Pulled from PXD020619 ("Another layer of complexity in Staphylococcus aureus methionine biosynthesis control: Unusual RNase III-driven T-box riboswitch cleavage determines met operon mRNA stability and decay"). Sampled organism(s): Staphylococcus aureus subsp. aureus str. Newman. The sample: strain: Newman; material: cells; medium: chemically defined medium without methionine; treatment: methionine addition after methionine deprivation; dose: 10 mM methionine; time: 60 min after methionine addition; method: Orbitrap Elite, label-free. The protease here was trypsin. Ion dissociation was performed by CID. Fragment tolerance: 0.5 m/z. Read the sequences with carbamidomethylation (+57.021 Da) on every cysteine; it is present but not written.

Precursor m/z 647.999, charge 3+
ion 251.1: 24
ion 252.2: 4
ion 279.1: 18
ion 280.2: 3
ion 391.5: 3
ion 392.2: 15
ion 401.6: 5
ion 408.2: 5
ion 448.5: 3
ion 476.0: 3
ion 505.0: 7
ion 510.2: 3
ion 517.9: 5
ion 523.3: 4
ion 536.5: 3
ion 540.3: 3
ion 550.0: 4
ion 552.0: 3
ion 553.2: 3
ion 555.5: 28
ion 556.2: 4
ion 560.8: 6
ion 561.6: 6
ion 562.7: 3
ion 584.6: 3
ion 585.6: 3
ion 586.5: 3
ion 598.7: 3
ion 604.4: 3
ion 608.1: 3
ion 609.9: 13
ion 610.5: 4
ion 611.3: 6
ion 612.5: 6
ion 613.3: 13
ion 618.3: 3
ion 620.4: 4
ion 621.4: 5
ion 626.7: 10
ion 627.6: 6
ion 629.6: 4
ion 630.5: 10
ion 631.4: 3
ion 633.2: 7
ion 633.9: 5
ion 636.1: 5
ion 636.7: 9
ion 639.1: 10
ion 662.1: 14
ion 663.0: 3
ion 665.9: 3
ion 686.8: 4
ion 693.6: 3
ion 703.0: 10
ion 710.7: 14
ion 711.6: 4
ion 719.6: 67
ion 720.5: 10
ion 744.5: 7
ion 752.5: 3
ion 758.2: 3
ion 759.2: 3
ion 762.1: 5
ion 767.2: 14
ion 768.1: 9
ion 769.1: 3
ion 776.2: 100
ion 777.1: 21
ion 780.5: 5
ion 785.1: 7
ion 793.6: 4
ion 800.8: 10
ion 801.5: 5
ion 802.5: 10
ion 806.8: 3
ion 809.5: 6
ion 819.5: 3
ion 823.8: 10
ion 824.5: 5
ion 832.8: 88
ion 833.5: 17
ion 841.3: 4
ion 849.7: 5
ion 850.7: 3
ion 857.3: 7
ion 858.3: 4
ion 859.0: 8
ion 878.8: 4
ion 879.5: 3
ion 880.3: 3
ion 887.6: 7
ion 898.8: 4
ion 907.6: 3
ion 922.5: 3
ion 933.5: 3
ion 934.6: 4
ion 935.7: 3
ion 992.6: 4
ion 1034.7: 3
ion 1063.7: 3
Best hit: DYLIDSDKLVEKDFNK
Reliability: confident, 99%
Modifications: none
Share of listed intensity explained: 46%
Cleavages seen: 8 of 15
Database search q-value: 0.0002
Species: Staphylococcus aureus
Observed mass: 1940.975 Da
Matched peaks: a2 (251.1); b2 (279.1); b3 (392.2); y3 (408.2); y14+++ or b14-H2O+++ (555.5); b5 (620.4); y11++ (662.1); b12++ or y12-H2O++ (710.7); y12++ (719.6); y13++ (776.2); y6 (780.5); y14++ (832.8); y7 (879.5); y8 (992.6)